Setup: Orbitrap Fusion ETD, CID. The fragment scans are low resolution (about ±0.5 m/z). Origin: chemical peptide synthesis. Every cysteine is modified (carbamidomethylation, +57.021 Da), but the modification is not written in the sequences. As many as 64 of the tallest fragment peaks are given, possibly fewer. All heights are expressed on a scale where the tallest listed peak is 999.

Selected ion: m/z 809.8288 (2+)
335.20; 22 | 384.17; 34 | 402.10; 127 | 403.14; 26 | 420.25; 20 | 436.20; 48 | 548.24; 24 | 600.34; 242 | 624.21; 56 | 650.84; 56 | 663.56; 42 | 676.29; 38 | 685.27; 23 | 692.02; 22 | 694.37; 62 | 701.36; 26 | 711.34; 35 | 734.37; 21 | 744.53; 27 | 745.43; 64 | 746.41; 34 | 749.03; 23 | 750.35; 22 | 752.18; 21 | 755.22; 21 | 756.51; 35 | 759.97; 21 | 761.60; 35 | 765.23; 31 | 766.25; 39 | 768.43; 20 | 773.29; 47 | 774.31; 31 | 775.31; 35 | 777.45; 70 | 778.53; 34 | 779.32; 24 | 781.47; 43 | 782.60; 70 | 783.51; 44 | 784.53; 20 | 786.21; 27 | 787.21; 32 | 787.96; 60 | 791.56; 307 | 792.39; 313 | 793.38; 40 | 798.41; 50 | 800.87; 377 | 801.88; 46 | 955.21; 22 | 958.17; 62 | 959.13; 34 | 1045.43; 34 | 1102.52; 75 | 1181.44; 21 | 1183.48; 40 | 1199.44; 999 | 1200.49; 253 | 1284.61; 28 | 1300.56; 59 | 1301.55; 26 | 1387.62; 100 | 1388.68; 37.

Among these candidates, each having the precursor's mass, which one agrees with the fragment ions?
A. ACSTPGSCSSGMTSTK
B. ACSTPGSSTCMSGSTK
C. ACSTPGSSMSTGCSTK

A = ACSTPGSCSSGMTSTK. A count of matched b and y ions gives 18 for A, 14 for B and 14 for C.

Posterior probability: 0.99
Interpreted peaks: 335.20 = y3+ | 436.20 = y4+ | 624.21 = y6+ | 711.34 = y7+ | 798.41 = y8+ | 1045.43 = y10+ | 1102.52 = y11+ | 1199.44 = y12+ | 600.34 = y12++ | 1300.56 = y13+ | 1387.62 = y14+ | 420.25 = b4+ | 1183.48 = b12+ | 1284.61 = b13+ | 1181.44 = y12-H2O+ | 402.10 = b4-H2O+ | 800.87 = parent-H2O++ | 403.14 = b4-H2O+ isotope | 1200.49 = y12+ isotope | 1301.55 = y13+ isotope | 1388.68 = y14+ isotope